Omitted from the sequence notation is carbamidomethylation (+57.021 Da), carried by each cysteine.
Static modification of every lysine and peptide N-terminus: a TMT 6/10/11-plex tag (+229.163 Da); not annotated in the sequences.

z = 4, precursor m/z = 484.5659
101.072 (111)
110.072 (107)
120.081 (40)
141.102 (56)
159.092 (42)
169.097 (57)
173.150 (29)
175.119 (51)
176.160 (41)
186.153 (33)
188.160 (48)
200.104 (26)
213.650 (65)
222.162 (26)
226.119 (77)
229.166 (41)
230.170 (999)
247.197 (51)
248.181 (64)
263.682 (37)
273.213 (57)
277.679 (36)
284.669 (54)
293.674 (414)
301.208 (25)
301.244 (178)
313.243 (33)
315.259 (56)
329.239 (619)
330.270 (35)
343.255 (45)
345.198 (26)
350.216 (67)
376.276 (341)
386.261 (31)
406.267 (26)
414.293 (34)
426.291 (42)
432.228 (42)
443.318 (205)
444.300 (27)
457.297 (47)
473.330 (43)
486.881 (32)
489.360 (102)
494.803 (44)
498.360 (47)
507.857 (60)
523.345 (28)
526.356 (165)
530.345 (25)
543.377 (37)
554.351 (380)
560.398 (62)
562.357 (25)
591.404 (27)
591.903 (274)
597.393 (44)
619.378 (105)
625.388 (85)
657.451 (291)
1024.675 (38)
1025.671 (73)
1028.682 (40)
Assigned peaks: 376.28 -> y1, 489.36 -> y2, 560.40 -> y3, 657.45 -> y4, 507.86 -> y5(2+), 543.38 -> y6(2+), 591.90 -> y7(2+), 329.24 -> b1, 426.29 -> b2, 554.35 -> b3, 625.39 -> b4, 301.24 -> a1, 526.36 -> a3, 597.39 -> a4, 141.10 -> int(PA-CO), 169.10 -> int(PA), 200.10 -> int(QA), 226.12 -> int(PQ), 101.07 -> imm Q, 230.17 -> cleaved tag
Possible peptides:
1) VPQAQPAKPALK, probability 99%
PTMs: only the fixed ones
Molecular formula: C81[13C]12H158N19[15N]3O21
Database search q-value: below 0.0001
Observed mass: 1934.234 Da
Residues the ladder does not order: none

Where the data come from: Derived from Mus musculus. Protease: trypsin. The spectra were recorded on Q Exactive HF.